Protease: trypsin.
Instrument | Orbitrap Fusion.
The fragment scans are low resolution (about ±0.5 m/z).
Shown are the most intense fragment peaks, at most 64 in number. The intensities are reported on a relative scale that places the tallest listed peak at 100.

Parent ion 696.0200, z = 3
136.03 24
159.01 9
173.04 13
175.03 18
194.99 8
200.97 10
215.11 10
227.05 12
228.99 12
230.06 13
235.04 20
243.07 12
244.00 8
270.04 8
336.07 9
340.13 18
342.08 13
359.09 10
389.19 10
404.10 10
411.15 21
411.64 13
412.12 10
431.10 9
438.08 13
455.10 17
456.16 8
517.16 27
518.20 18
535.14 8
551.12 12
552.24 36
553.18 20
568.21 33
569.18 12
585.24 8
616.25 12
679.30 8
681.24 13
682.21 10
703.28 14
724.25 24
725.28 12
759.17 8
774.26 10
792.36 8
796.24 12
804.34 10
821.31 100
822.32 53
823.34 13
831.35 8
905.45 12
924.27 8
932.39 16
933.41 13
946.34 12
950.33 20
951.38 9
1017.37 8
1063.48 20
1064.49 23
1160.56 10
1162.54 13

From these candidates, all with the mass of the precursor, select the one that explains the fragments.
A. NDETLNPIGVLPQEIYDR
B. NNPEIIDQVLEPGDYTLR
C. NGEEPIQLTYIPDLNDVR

B, which is NNPEIIDQVLEPGDYTLR. b and y ions with a match: 7 for A, 17 for B and 6 for C.

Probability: 0.99
Marked peaks:
175.03 y1
389.19 y3
194.99 y3++
552.24 y4
724.25 y6
821.31 y7
411.15 y7++
950.33 y8
1063.48 y9
1162.54 y10
703.28 y12++
228.99 b2
455.10 b4
568.21 b5
681.24 b6
796.24 b7
924.27 b8
270.04 y2-H2O
535.14 y4-NH3
804.34 y7-NH3
932.39 y8-H2O
438.08 b4-NH3
551.12 b5-NH3
200.97 a2
136.03 immonium Y
569.18 b5 M+1
725.28 y6 M+1
822.32 y7 M+1
951.38 y8 M+1